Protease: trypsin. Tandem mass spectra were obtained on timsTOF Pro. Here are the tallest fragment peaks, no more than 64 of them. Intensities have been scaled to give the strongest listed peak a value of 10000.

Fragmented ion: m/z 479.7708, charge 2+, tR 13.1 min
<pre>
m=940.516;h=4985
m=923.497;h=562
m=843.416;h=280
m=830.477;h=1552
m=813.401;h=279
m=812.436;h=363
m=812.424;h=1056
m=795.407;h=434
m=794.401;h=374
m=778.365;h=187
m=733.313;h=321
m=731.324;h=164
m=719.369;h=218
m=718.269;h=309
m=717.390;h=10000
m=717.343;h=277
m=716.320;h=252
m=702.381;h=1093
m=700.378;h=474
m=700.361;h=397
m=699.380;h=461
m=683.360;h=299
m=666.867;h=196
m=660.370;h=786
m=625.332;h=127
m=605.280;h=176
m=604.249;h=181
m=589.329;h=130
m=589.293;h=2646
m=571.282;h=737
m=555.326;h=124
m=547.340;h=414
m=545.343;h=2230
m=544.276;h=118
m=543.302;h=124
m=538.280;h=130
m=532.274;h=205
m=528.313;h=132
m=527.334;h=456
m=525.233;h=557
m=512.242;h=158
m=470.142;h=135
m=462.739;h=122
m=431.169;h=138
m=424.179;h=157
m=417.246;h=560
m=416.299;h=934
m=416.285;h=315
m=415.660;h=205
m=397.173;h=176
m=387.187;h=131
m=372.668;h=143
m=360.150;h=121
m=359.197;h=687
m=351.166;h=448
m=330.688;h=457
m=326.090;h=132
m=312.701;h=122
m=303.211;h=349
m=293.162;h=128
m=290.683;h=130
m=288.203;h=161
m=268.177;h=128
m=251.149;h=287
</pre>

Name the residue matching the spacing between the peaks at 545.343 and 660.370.
The separation is 115.027, consistent with aspartate (D) at residue mass 115.027.

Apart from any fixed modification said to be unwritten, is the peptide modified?
No modification to report.

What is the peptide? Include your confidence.
* QIGDELRK | 99%

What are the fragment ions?
* 303.211 = y2
* 416.299 = y3
* 545.343 = y4
* 660.370 = y5
* 330.688 = y5 2+
* 717.390 = y6
* 359.197 = y6 2+
* 830.477 = y7
* 812.424 = b7
* 527.334 = y4-H2O
* 528.313 = y4-NH3
* 699.380 = y6-H2O
* 700.361 = y6-NH3
* 397.173 = b4-NH3
* 525.233 = b5-H2O
* 795.407 = b7-NH3

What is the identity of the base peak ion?
m/z 717.390 is identified as y6, representing the last 6 residues (GDELRK), charge 1+.